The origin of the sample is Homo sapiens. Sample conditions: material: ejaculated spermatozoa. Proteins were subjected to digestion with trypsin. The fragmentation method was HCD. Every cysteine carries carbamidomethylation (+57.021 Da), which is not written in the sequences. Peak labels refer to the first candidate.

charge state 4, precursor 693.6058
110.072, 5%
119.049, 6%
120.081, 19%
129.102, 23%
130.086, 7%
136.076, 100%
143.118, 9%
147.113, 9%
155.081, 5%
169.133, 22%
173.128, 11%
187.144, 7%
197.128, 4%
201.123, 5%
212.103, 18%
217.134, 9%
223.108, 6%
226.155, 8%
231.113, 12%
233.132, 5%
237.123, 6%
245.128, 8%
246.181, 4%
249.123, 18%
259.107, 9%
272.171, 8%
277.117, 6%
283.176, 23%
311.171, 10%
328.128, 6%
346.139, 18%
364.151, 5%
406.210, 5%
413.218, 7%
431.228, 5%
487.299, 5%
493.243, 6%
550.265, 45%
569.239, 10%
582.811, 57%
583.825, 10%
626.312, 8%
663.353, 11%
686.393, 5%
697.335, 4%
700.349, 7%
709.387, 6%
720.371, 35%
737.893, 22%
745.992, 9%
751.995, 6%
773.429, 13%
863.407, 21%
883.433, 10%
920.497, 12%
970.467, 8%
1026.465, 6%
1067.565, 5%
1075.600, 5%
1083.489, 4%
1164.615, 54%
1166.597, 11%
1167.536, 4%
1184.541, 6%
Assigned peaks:
| m/z | ion |
|---|---|
| 272.171 | y2 |
| 487.299 | y4 |
| 686.393 | y6 |
| 773.429 | y7 |
| 920.497 | y8 |
| 1067.565 | y9 |
| 1164.615 | y10 |
| 582.811 | y10^2 |
| 709.387 | y13^2 |
| 737.893 | y14^2 |
| 720.371 | y20^3 |
| 226.155 | b2 |
| 700.349 | b7 |
| 863.407 | b8 |
| 1026.465 | b9 |
| 1083.489 | b10 |
| 1184.541 | b11 |
| 697.335 | b14-H2O^2 |
| 155.081 | int. GP |
| 169.133 | int. PV-CO |
| 197.128 | int. PV |
| 212.103 | int. GGP |
| 217.134 | int. PF-CO |
| 245.128 | int. PF |
| 311.171 | int. GGPV |
| 550.265 | int. PFFSA |
| 120.081 | immonium F |
| 136.076 | immonium Y |
Peptide candidates: {"KPCGLGSYYGTIGGPVPFFSAQSKPR": "99%"}
Mods: only the fixed ones | Formula: C127H191N33O35S | Calculated monoisotopic mass: 2770.3901 Da | Mass error: +1.4 ppm | Explained intensity: 62% | Bonds covered: 16 of 25 | Source protein: Cilia-and flagella-associated protein 96 (CFAP96, A7E2U8) | Measured neutral mass: 2770.394 Da